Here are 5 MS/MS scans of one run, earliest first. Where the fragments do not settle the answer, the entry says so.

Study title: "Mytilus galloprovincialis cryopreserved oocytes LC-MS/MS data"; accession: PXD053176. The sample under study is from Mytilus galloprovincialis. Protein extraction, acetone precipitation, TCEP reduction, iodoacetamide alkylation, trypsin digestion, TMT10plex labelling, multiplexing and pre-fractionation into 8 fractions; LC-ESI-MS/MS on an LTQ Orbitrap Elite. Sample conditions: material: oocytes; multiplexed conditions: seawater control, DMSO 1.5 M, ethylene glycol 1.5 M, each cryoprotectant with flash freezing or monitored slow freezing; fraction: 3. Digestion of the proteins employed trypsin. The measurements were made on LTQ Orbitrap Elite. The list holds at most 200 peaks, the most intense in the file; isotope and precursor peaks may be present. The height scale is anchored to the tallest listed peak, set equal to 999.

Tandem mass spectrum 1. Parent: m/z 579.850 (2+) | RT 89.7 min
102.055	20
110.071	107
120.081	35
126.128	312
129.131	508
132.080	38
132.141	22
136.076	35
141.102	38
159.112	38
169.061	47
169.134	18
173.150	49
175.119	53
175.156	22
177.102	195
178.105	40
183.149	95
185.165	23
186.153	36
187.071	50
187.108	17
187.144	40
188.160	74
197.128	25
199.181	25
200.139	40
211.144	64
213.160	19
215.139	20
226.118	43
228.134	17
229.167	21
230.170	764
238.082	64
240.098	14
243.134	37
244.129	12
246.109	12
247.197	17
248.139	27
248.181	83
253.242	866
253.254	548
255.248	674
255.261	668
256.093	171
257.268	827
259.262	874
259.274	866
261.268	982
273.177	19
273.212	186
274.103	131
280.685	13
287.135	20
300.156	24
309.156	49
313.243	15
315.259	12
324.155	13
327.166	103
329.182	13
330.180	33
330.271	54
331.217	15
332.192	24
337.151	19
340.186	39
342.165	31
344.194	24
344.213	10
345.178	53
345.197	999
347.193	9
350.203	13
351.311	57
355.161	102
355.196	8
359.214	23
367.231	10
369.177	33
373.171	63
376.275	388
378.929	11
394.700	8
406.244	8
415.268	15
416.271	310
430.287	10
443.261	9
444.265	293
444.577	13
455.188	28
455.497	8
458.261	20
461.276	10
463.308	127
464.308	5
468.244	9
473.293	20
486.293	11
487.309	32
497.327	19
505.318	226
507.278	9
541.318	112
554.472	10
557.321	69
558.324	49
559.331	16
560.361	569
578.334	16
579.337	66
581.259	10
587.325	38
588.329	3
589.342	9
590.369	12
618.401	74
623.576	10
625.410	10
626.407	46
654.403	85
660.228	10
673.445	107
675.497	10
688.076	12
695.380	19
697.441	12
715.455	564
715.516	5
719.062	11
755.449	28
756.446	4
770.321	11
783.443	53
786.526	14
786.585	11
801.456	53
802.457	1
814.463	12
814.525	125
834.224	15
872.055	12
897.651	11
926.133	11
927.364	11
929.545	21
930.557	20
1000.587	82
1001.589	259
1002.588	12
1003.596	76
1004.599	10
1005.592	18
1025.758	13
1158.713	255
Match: EGSVIIPSK[TMT6plex]
ID confidence: 90%
Fragment annotation:
| m/z | ion |
|---|---|
| 230.170 | intact tag |
| 560.361 | y3 |
| 129.131 | reporter ion |
| 376.275 | y1 |
| 126.128 | reporter ion |
| 256.093 | b3-18 |
| 274.103 | b3 |
| 463.308 | y2 |
| 673.445 | y4 |
| 355.161 | b4-18 |
| 373.171 | b4 |
| 345.178 | a4 |
| 187.071 | b2 |
| 169.061 | b2-18 |
| 102.055 | a1 |
| 786.526 | y5 |
| 246.109 | a3 |
| 468.244 | b5-18 |
| 464.308 | y2 iso1 |

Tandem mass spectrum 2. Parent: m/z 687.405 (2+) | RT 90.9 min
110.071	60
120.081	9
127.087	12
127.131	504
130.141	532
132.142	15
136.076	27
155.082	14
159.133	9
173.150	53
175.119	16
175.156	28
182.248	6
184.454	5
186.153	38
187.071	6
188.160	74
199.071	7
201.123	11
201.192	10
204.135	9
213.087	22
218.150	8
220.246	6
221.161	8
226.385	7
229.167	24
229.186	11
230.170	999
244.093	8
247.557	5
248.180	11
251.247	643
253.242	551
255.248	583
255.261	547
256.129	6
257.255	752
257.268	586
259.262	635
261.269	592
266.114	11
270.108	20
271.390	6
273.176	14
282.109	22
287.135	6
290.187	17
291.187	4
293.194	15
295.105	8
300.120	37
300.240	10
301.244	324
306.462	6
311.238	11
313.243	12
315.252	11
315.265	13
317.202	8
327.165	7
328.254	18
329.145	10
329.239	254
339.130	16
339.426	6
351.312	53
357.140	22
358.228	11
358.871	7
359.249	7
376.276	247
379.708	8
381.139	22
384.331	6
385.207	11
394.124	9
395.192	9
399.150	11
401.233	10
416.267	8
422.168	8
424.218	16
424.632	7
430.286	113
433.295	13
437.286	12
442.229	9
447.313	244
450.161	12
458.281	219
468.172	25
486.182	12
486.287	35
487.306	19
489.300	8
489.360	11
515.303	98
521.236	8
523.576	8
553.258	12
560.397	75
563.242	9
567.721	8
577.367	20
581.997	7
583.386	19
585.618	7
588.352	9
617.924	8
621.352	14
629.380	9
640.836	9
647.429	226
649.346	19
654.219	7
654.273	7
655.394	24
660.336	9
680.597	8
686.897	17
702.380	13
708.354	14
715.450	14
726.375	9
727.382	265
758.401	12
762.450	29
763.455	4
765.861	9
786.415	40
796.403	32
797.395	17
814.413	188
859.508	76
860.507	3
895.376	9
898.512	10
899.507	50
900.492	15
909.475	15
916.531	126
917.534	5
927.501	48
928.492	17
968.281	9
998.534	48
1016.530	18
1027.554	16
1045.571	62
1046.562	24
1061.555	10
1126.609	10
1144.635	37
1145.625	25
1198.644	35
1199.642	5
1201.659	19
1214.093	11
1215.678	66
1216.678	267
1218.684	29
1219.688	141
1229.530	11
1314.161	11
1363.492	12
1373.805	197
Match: [TMT6plex]-VEGPN[Deamidated]SIAK[TMT6plex]
ID confidence: 99%
Fragment annotation:
| m/z | ion |
|---|---|
| 230.170 | intact tag |
| 130.141 | reporter ion |
| 127.131 | reporter ion |
| 301.244 | a1 |
| 727.382 | b5 |
| 329.239 | b1 |
| 376.276 | y1 |
| 447.313 | y2 |
| 647.429 | y4 |
| 458.281 | b2 |
| 1373.805 | p |
| 814.413 | b6 |
| 916.531 | y7 |
| 430.286 | a2 |
| 515.303 | b3 |
| 859.508 | y6 |
| 560.397 | y3 |
| 1045.571 | y8 |
| 899.507 | y7-17 |
| 927.501 | b7 |
| 998.534 | b8 |
| 786.415 | a6 |
| 300.120 | internal PN[Deamidated]S |
| 796.403 | b6-18 |
| 762.450 | y5 |
| 282.109 | internal PN[Deamidated]S-18 |
| 357.140 | internal GPN[Deamidated]S |
| 270.108 | internal GPN[Deamidated] |
| 487.306 | a3 |
| 797.395 | b6-17 |
| 1027.554 | y8-18 |
| 399.150 | internal EGPN[Deamidated] |
| 898.512 | y7-18 |
| 359.249 | y1-17 |
| 917.534 | y7 iso1 |
| 763.455 | y5 iso1 |
| 860.507 | y6 iso1 |

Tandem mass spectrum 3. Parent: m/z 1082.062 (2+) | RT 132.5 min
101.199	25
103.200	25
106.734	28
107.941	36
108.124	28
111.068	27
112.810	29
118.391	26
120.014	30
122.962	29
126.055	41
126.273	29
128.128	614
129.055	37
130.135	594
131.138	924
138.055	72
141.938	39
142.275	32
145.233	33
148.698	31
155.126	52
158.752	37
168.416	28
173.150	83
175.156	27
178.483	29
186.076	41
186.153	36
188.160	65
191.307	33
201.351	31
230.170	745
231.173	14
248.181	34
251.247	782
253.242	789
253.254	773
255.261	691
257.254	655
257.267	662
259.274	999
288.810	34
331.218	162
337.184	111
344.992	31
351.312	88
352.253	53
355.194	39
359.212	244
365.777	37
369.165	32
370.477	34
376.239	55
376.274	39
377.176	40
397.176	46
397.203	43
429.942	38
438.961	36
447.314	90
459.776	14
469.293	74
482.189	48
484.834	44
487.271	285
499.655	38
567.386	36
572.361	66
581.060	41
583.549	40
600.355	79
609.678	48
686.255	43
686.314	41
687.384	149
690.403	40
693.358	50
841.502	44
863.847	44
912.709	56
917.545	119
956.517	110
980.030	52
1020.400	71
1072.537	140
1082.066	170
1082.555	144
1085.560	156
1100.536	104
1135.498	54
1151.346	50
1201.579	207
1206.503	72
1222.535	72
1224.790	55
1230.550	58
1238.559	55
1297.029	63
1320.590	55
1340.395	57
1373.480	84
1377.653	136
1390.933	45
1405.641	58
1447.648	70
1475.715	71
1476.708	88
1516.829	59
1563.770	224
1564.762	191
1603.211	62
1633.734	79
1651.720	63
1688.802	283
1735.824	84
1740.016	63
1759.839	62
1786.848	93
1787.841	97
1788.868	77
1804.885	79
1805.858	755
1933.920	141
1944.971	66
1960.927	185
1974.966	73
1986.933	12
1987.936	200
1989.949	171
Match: [TMT6plex]-EQLSVYEELSGTEAK[TMT6plex] + a sodium ion in place of a proton (+21.982 Da) (site open)
ID confidence: 40%
Fragment annotation:
| m/z | ion |
|---|---|
| 131.138 | reporter ion |
| 230.170 | intact tag |
| 128.128 | reporter ion |
| 130.135 | reporter ion |
| 487.271 | b2 |
| 359.212 | b1 |
| 1563.770 | y12 |
| 1564.762 | y12 iso1 |
| 1082.066 | p(2+) |
| 331.218 | a1 |
| 1085.560 | y8 |
| 687.384 | b4 |
| 1377.653 | y10 |
| 956.517 | y7 |
| 447.314 | y2 |
| 1476.708 | y11 |
| 1804.885 | y14 |
| 600.355 | b3 |
| 572.361 | a3 |
| 376.274 | y1 |
| 231.173 | intact tag iso1 |

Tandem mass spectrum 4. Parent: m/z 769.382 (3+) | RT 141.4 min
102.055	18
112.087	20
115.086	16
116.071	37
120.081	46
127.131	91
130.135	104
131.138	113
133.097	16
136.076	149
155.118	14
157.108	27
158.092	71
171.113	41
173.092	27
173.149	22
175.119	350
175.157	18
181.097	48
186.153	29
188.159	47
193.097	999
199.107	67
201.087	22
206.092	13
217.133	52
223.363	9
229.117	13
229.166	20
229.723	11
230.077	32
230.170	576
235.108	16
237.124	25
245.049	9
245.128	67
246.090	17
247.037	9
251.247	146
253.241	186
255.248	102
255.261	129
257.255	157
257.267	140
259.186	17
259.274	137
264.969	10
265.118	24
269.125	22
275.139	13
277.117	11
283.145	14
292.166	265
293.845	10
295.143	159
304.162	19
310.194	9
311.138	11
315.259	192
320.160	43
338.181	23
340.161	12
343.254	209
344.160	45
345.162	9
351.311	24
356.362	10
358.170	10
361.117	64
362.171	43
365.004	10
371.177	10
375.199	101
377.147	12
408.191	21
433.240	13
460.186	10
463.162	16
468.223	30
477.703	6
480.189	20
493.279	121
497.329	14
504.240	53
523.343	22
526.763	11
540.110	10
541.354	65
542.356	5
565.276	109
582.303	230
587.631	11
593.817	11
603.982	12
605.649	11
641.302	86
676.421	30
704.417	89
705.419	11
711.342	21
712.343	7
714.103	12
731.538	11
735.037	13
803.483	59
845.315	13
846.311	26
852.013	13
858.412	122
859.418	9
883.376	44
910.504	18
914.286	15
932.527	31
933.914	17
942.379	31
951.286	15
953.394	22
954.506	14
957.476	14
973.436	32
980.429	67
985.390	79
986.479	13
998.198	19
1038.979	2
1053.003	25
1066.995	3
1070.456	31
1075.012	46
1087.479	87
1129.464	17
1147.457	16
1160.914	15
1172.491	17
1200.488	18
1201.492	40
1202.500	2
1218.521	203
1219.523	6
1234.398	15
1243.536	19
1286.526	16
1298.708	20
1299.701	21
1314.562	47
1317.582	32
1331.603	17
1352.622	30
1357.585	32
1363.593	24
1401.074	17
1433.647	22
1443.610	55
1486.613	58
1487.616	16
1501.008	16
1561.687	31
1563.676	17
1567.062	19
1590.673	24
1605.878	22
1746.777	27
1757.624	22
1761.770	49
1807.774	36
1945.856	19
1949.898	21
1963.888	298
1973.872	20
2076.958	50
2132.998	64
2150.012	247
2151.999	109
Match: [TMT6plex]-LPTYVEATSLPSYEEAER + a sodium ion in place of a proton (+21.982 Da) (site open)
ID confidence: 90%
Fragment annotation:
| m/z | ion |
|---|---|
| 230.170 | intact tag |
| 175.119 | y1 |
| 1963.888 | y17 |
| 343.254 | b1 |
| 315.259 | a1 |
| 136.076 | imm(Y) |
| 131.138 | reporter ion |
| 130.135 | reporter ion |
| 375.199 | y3 |
| 127.131 | reporter ion |
| 704.417 | b4 |
| 641.302 | y11(2+) |
| 158.092 | y1-17 |
| 980.429 | y8 |
| 541.354 | b3 |
| 803.483 | b5 |
| 504.240 | y4 |
| 344.160 | internal PTY-18 |
| 883.376 | y7 |
| 362.171 | internal PTY |
| 973.436 | y17-18(2+) |
| 676.421 | a4 |
| 1352.622 | y12 |
| 157.108 | y1-18 |
| 523.343 | b3-18 |
| 112.087 | imm(R-17) |
| 304.162 | y2 |
| 102.055 | imm(E) |
| 933.914 | y16(2+) |
| 954.506 | b6 |
| 705.419 | b4 iso1 |
| 358.170 | y3-17 |
| 345.162 | internal PTY-18 iso1 |
| 542.356 | b3 iso1 |

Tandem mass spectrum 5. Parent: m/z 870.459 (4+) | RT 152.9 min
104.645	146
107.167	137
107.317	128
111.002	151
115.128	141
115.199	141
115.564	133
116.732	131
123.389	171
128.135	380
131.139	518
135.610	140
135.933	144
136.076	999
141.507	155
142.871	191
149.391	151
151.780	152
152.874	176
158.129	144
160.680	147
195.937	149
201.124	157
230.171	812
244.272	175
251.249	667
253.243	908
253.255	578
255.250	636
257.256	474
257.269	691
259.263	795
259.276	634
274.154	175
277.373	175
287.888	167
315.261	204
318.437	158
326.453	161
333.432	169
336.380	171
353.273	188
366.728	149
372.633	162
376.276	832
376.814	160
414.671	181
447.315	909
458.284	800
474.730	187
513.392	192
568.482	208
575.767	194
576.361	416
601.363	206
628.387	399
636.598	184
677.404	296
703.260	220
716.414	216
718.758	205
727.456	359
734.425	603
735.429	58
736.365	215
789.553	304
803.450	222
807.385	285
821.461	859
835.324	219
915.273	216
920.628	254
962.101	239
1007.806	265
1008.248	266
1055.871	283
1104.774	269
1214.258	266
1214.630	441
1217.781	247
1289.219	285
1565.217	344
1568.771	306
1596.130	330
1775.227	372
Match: [TMT6plex]-LN[Deamidated]GLVENENPTREQLSVYEELSGTEAK[TMT6plex]
ID confidence: 90%
Fragment annotation:
| m/z | ion |
|---|---|
| 136.076 | imm(Y) |
| 447.315 | y2 |
| 821.461 | y6 |
| 376.276 | y1 |
| 230.171 | intact tag |
| 458.284 | b2 |
| 734.425 | y5 |
| 131.139 | reporter ion |
| 576.361 | y3 |
| 628.387 | b4 |
| 128.135 | reporter ion |
| 727.456 | b5 |
| 1568.771 | y26(2+) |
| 677.404 | y4 |
| 803.450 | y6-18 |
| 716.414 | y5-18 |
| 315.261 | a1 |
| 735.429 | y5 iso1 |